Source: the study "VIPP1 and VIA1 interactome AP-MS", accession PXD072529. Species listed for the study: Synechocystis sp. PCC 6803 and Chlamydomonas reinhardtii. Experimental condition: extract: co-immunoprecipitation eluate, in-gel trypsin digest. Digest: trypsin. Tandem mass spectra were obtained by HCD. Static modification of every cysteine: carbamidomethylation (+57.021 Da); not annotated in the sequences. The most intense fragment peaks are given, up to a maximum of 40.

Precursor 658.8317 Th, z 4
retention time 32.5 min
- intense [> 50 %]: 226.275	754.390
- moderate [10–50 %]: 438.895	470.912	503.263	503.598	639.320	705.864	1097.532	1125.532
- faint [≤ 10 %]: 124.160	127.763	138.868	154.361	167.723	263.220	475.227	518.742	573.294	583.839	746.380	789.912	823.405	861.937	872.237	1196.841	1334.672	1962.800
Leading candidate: GRPEGAAPSSGSAPPPASGGGGAYRPPAR
P(correct): 0.90
Modifications: none; Error: +2.8 ppm; Bond coverage: 7 of 28; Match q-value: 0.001; Taxon: Chlamydomonas reinhardtii; Neutral mass: 2631.298 Da; Stretches of unproven order: G1-A7, P8-S9, G11-S12, P15-A17, S18-R29
Fragment assignments:
470.912 y15^3+
475.227 b11-H2O^2+
503.263 y16^3+
503.598 y16^3+ M+1
518.742 b12-H2O^2+
573.294 y12^2+
639.320 b7
705.864 y15^2+
754.390 y16^2+
789.912 y17^2+
823.405 b9
861.937 y19^2+
1097.532 a13
1125.532 b13